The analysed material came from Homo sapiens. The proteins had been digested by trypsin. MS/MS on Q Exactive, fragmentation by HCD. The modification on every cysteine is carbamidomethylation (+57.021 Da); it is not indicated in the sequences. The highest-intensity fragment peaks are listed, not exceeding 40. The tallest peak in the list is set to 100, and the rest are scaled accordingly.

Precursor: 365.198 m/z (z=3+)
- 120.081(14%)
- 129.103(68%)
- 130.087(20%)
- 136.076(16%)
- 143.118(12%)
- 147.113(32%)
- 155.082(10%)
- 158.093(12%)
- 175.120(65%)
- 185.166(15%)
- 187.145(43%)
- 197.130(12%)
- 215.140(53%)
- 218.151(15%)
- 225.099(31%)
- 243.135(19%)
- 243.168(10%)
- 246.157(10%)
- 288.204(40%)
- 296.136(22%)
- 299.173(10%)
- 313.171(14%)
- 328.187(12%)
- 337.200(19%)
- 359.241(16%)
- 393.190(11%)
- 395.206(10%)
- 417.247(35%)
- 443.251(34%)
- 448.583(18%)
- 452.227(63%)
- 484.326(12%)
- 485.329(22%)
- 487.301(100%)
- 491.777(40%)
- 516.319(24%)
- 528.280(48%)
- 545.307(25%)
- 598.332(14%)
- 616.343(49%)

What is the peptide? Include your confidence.
* SHAVGPQEIR - secure, 99%

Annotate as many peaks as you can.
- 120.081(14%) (?)
- 129.103(68%) (?)
- 130.087(20%) (?)
- 136.076(16%) (?)
- 143.118(12%) (?)
- 147.113(32%) (?)
- 155.082(10%) (?)
- 158.093(12%) (y1-NH3)
- 175.120(65%) (y1)
- 185.166(15%) (?)
- 187.145(43%) (?)
- 197.130(12%) (?)
- 215.140(53%) (?)
- 218.151(15%) (?)
- 225.099(31%) (b2)
- 243.135(19%) (?)
- 243.168(10%) (?)
- 246.157(10%) (?)
- 288.204(40%) (y2)
- 296.136(22%) (b3)
- 299.173(10%) (?)
- 313.171(14%) (y5-NH3++)
- 328.187(12%) (?)
- 337.200(19%) (?)
- 359.241(16%) (?)
- 393.190(11%) (?)
- 395.206(10%) (b4)
- 417.247(35%) (y3)
- 443.251(34%) (?)
- 448.583(18%) (?)
- 452.227(63%) (b5)
- 484.326(12%) (?)
- 485.329(22%) (?)
- 487.301(100%) (?)
- 491.777(40%) (?)
- 516.319(24%) (?)
- 528.280(48%) (y4-NH3)
- 545.307(25%) (y4)
- 598.332(14%) (?)
- 616.343(49%) (?)

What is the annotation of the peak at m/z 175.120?
m/z 175.120: y1, the last residue (R), charge 1+.

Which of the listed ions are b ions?
b2, b3, b4 and b5.